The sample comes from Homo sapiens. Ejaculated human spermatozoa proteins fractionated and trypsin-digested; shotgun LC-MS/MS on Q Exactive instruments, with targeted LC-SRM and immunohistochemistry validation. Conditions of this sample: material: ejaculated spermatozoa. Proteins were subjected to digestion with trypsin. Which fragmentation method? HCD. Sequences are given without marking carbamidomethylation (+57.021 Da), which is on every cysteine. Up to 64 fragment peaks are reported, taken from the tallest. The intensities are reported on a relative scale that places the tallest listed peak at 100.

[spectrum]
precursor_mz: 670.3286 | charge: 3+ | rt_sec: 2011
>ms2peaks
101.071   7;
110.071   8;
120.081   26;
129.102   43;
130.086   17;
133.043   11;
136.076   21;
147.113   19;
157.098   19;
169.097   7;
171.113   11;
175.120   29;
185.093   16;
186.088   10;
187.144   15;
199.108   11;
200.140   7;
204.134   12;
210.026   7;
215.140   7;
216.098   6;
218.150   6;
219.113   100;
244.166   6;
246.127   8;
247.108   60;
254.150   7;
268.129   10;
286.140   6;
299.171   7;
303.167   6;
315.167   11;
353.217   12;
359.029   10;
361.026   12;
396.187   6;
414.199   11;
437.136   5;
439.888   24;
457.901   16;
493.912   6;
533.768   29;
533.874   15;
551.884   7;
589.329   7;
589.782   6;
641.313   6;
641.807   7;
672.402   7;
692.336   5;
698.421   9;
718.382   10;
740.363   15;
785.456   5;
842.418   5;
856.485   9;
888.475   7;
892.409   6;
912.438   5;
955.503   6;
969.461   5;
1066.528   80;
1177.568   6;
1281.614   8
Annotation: 175.120 (y1 +R), 589.329 (y5), 718.382 (y6 +E), 912.438 (y8 +GH), 969.461 (y9 +G), 1066.528 (y10 +P), 533.768 (y10++), 1281.614 (y12 +SQ), 641.313 (y12++), 740.363 (y14++ +PT), 247.108 (b2 +(ac)-GF), 1177.568 (y11-NH3), 219.113 (a2), 157.098 (internal PS-CO), 171.113 (internal PT-CO), 185.093 (internal PS), 199.108 (internal PT), 216.098 (internal SQ), 268.129 (internal SPT-H2O), 286.140 (internal SPT), 414.199 (internal PTSQ), 101.071 (immonium Q), 110.071 (immonium H), 120.081 (immonium F)
Best hit: (ac)-GFVPSPTSQPGGHESLVDR
Chance of being right: 99%
Elemental formula: C87H133N25O30; Monoisotopic mass: 2007.9650 Da; Precursor error: -0.5 ppm; Cleavages seen: 9 of 18; From protein: Valine--tRNA ligase (VARS1, P26640); Residues: 967-985